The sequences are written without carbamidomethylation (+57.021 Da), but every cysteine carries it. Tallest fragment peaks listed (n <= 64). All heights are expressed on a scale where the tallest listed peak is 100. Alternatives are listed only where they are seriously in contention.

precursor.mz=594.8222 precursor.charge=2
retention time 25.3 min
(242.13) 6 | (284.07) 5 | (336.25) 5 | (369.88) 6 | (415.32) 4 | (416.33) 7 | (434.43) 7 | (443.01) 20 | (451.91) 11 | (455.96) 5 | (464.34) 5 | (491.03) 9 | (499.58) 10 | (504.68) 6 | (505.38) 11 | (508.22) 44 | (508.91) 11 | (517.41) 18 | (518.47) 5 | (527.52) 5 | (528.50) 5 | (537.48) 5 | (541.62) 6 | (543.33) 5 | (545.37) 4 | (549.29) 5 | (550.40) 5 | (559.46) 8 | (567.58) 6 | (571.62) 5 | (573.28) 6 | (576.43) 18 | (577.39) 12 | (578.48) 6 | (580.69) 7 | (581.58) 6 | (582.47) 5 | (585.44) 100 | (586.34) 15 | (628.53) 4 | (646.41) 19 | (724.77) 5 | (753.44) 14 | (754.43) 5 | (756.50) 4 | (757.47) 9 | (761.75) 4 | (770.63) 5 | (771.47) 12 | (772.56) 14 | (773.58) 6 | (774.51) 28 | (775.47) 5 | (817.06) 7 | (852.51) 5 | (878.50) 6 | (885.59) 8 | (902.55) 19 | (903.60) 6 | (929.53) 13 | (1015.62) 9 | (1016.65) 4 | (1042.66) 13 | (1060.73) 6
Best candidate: (ac)-MIQQETRLK
Conf.: secure
Molecular formula: C50H89N15O16S | Calculated mass: 1187.6332 Da | Explained intensity: 52%
What each peak is: 415.32 -> b3 | 416.33 -> y3 | 443.01 -> y7-H2O(2+) | 451.91 -> y7(2+) | 508.22 -> y8(2+) | 517.41 -> y4 | 518.47 -> y4 M+1 | 543.33 -> b4 | 585.44 -> precursor-H2O(2+) | 646.41 -> y5 | 757.47 -> y6-NH3 | 774.51 -> y6 | 775.47 -> y6 M+1 | 885.59 -> y7-NH3 | 902.55 -> y7 | 903.60 -> y7 M+1 | 929.53 -> b7 | 1015.62 -> y8 | 1016.65 -> y8 M+1 | 1042.66 -> b8

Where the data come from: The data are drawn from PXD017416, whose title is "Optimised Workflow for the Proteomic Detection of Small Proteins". The sample originates from Bacillus subtilis subsp. subtilis str. 168. Sample details: strain: 168 trp+; material: cells (intracellular proteins); extract: Lys-C digest; method: LTQ Orbitrap Elite, CID. Note that fragmentation was by CID. Fragments were measured at unit resolution, so match them within 0.5 m/z.